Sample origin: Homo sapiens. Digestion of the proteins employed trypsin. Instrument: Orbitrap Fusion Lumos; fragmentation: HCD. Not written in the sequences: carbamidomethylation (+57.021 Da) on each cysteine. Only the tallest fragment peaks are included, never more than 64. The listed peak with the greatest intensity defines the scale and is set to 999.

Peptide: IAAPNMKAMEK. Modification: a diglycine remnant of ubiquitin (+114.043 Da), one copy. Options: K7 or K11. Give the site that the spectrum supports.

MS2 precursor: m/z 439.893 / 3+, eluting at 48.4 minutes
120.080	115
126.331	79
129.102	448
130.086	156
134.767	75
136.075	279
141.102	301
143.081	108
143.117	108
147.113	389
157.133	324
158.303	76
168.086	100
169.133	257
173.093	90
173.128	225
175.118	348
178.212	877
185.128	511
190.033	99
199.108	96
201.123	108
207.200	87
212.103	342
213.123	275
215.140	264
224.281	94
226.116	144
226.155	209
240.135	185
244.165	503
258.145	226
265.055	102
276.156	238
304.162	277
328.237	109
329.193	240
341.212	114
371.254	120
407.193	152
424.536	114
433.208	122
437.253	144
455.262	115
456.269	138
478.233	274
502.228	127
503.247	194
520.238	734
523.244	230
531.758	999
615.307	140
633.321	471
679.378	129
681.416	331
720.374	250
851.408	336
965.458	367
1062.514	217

The site is K7, that is, IAAPNMK(+114.04)AMEK. There is a fit between y1+ at 147.113, y2+ at 276.156 and y4+ at 478.233 and K7, and none between y1+ at 147.113, y2+ at 276.156 and y4+ at 478.233 and K11.

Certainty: near certain
Labelled peaks: 129.102 y1-H2O+; 130.086 y1-NH3+; 147.113 y1+; 157.133 a2+; 185.128 b2+; 240.135 int(AAP); 258.145 y2-H2O+; 276.156 y2+; 407.193 y3+; 478.233 y4+; 523.244 y8-NH3++; 531.758 y8++; 720.374 y5+; 851.408 y6+; 965.458 y7+; 1062.514 y8+